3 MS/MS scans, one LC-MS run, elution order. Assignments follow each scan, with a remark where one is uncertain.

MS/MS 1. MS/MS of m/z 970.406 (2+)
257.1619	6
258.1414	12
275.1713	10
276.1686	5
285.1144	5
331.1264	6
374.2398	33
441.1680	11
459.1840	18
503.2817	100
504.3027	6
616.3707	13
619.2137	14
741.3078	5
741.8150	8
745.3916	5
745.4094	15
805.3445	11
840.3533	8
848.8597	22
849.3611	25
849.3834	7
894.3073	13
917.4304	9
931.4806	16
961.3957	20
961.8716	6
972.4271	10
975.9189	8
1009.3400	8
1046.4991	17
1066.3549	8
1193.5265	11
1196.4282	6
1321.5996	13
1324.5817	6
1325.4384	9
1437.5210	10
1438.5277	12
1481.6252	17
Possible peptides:
#1 (+57.02)-DASQC(+57.02)QM(+15.99)DGEEIEVQK (confidence 65%)
#2 D(+57.02)ASQC(+57.02)QM(+15.99)DGEEIEVQK (confidence 5%)
#3 other (confidence 30%)
The fragments leave the site open.
Peak identities under the best match: y2-H2O (257.1619), y2-NH3 (258.1414), y2 (275.1713), b3 (331.1264), y3 (374.2398), b4-H2O (441.1680), b4 (459.1840), y4 (503.2817), y5 (616.3707), b5 (619.2137), y6 (745.4094), y13++ (805.3445), y14-NH3++ (840.3533), y14++ (848.8597), y14++ isotope (849.3611), b7 (894.3073), y8 (931.4806), parent-H2O++ (961.3957), b8 (1009.3400), y9 (1046.4991), b9 (1066.3549), y10 (1193.5265), y11 (1321.5996), b12 (1437.5210), b12 isotope (1438.5277), y12 (1481.6252)

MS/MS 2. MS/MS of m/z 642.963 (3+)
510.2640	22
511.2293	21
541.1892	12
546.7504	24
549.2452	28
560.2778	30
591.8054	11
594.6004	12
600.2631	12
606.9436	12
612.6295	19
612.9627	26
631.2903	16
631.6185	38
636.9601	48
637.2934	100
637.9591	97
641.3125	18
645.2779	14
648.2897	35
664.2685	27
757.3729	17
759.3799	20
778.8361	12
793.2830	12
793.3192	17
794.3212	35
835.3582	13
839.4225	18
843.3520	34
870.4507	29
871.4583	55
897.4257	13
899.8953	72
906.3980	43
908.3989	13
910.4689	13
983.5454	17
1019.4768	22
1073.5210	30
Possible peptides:
#1 KLEEEQIILEDQNC(+57.02)K and a calcium ion in place of two protons (+37.947 Da), position not fixed by the fragments (confidence 90%)
Peak identities: y4 (549.2452), y14+++ (600.2631), parent-H2O+++ (636.9601), parent-NH3+++ (637.2934), y5 (664.2685), y12++ (778.8361), y6 (793.3192), y13++ (843.3520), y14++ (899.8953), y7 (906.3980), b7 (908.3989), y8 (1019.4768)

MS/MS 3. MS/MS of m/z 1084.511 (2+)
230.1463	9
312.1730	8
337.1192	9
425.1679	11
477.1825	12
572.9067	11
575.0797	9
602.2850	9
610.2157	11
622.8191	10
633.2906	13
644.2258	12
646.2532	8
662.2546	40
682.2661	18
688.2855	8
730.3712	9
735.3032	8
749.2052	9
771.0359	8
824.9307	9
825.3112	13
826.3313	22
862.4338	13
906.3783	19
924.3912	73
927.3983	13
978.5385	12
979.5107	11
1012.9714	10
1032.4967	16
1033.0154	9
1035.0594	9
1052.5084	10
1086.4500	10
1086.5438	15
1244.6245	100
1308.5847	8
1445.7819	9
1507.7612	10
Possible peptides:
#1 GSC(+57.02)TAGGAYVPAM(+15.99)ADENIIVR (confidence 40%)
#2 other (confidence 60%)
Peak identities: b5 (477.1825), y11++ (622.8191), b8 (662.2546), b9 (825.3112), b10-H2O (906.3783), b10 (924.3912), parent-CH4SO++ (1052.5084), y11 (1244.6245)

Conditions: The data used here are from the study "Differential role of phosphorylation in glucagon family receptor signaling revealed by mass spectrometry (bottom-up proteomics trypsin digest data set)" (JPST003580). Material from Homo sapiens was analysed. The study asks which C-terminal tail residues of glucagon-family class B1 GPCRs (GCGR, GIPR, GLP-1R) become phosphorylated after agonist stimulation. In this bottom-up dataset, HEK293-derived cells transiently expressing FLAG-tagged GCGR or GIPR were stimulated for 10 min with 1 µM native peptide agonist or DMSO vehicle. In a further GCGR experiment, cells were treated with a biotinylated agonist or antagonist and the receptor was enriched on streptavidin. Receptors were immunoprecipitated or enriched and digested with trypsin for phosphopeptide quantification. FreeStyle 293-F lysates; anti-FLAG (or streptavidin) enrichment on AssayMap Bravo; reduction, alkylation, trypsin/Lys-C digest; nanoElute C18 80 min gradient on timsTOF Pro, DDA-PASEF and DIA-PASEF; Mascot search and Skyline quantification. Sample details: strain: FreeStyle 293-F; material: cells; treatment: glucagon (1-29); dose: 1 µM; time: 10 min. Peptides were generated by digestion with trypsin.